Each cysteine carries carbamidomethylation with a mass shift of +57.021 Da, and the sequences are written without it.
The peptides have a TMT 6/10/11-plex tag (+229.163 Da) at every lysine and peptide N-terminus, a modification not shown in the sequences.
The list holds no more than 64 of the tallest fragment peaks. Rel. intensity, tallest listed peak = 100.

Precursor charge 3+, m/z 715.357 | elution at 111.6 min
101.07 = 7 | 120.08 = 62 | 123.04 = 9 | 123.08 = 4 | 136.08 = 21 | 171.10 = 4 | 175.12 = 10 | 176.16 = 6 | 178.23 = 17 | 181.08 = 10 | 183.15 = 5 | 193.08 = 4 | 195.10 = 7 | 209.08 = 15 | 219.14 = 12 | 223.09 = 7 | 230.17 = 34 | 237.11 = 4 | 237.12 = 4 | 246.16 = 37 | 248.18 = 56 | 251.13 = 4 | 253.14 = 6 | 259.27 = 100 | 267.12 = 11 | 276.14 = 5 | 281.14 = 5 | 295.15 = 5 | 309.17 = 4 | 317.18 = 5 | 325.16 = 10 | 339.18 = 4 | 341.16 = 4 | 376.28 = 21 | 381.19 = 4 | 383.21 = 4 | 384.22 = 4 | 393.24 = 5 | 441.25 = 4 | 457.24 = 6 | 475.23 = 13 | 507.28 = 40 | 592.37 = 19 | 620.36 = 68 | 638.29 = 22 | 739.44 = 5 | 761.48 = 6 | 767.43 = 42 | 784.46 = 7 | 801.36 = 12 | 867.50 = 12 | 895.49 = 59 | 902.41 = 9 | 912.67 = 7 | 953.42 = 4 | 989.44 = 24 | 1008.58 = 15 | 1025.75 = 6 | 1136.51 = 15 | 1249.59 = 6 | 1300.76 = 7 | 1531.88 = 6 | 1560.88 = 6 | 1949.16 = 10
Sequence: YNIFQLFSTYYGGDAR (0.99)
Modified residues: only the fixed ones | Calculated mass: 2143.0577 Da | Explained intensity: 55% | Backbone bonds with an ion: 13 of 15 | Taxon: Bacillus subtilis | Precursor neutral mass: 2143.049 Da
Peak assignments:
ion	m/z
b3	620.36
imm F	120.08
b5	895.49
b4	767.43
b2	507.28
y2	246.16
whole tag	230.17
y9	989.44
y6	638.29
imm Y	136.08
a3	592.37
b6	1008.58
y10	1136.51
y5	475.23
y7	801.36
a5	867.50
y1	175.12
y8	902.41
y11	1249.59
int(FQ)	276.14
a4	739.44
b1	393.24

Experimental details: organism=Bacillus subtilis PY79. Experimental condition: strain: PY79; material: mature spores; extract: high pH reversed-phase peptide fraction; fraction: 8. Cleavage enzyme: trypsin. Data were collected on Orbitrap Fusion.